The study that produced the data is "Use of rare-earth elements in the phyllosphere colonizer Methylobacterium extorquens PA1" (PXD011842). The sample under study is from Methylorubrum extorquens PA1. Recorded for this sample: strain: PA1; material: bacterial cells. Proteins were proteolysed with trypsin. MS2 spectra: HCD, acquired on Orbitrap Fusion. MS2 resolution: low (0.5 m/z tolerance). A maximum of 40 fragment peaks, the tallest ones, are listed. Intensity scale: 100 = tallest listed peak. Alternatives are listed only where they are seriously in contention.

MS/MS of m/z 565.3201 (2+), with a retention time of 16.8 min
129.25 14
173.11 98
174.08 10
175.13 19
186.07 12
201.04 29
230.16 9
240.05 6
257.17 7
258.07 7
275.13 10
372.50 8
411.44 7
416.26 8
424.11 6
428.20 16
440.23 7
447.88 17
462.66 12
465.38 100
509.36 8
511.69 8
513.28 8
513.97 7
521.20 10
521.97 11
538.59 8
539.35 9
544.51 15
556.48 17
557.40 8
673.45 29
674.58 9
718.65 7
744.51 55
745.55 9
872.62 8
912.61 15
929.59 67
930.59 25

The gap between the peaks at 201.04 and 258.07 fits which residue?
The gap equals 57.03 and corresponds to glycine (G), which has a residue mass of 57.02.

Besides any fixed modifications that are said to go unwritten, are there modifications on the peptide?
No, none to report.

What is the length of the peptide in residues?
10 residues.

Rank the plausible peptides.
SLGQAEQLKR
Probability correct: 0.99
Alternatives: none in contention

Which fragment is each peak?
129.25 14 ?
173.11 98 a2
174.08 10 ?
175.13 19 y1
186.07 12 ?
201.04 29 b2
230.16 9 a3
240.05 6 b3-H2O
257.17 7 ?
258.07 7 b3
275.13 10 ?
372.50 8 ?
411.44 7 ?
416.26 8 y3
424.11 6 ?
428.20 16 ?
440.23 7 b5-NH3
447.88 17 ?
462.66 12 ?
465.38 100 y8²⁺
509.36 8 ?
511.69 8 ?
513.28 8 ?
513.97 7 ?
521.20 10 ?
521.97 11 y9²⁺
538.59 8 ?
539.35 9 ?
544.51 15 y4
556.48 17 precursor-H2O²⁺
557.40 8 ?
673.45 29 y5
674.58 9 y5 13C
718.65 7 ?
744.51 55 y6
745.55 9 y6 13C
872.62 8 y7
912.61 15 y8-NH3
929.59 67 y8
930.59 25 y8 13C

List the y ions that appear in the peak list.
y1, y3, y4, y5, y6, y7, y8 and y9.

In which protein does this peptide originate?
DNA starvation/stationary phase protection protein (KEC54_27210, A0A1P8QMF8), residues 92 to 101 (not unique: other genes encoding it, 1).